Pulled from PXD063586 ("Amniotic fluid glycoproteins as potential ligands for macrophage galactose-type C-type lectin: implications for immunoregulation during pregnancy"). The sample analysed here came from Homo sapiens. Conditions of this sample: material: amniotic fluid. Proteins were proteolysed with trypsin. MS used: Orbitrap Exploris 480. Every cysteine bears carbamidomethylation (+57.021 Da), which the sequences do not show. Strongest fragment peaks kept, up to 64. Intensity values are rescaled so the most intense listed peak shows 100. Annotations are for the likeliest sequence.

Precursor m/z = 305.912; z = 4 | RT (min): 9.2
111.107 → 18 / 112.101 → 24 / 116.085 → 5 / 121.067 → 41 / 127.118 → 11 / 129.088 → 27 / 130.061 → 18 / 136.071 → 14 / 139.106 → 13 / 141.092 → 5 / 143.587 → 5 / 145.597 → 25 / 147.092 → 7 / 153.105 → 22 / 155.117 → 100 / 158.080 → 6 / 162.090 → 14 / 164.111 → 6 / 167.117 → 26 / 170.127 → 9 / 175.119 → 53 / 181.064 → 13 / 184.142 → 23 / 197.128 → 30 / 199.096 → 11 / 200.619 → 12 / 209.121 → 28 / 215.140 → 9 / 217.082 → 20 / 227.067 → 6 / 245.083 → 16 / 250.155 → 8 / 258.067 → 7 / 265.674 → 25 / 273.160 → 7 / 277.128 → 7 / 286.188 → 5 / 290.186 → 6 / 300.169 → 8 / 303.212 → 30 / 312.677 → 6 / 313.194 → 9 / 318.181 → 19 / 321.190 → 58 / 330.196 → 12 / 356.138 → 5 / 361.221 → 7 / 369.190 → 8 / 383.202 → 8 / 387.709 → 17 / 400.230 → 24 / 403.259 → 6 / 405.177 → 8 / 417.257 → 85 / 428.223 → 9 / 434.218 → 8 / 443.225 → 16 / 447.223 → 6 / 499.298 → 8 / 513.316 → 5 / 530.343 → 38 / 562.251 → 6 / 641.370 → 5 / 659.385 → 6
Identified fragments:
175.12 → y1
303.21 → y2
417.26 → y3
530.34 → y4
265.67 → y4++
659.39 → y5
330.20 → y5++
387.71 → y6++
155.12 → b1
318.18 → b2
447.22 → b3
562.25 → b4
286.19 → y2-NH3
400.23 → y3-NH3
200.62 → y3-NH3++
513.32 → y4-NH3
641.37 → y5-H2O
321.19 → y5-H2O++
443.23 → y7-H2O++
300.17 → b2-H2O
290.19 → a2
Peptide call: [Delta:H(2)C(2)]-KYEDEINKR
Posterior probability: 90%
Backbone bonds with an ion: 8 of 8 | Measured neutral mass: 1219.619 Da | Order not shown by the fragments: none